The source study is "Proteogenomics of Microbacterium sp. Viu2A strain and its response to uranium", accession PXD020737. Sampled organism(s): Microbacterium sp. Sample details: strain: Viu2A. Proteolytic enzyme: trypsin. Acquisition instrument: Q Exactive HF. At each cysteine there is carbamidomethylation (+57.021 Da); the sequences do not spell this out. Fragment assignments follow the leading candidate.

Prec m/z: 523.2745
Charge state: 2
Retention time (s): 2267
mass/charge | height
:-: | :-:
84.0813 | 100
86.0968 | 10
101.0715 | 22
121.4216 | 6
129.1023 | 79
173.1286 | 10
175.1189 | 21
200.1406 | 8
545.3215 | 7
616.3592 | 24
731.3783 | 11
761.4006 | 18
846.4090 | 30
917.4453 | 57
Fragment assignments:
- 175.1189: y1
- 545.3215: y4
- 616.3592: y5
- 731.3783: y6
- 846.4090: y7
- 917.4453: y8
- 200.1406: b2
- 84.0813: Imm-K-NH3
- 86.0968: Imm-L/I
Best candidate: KADDALWAR, probability 99%
Mods: none
Formula: C46H72N14O14
Theoretical neutral mass: 1044.5352 Da
Bond coverage: 6 of 8
Measured neutral mass: 1044.534 Da
Order not fixed by the main ion series: L6-A8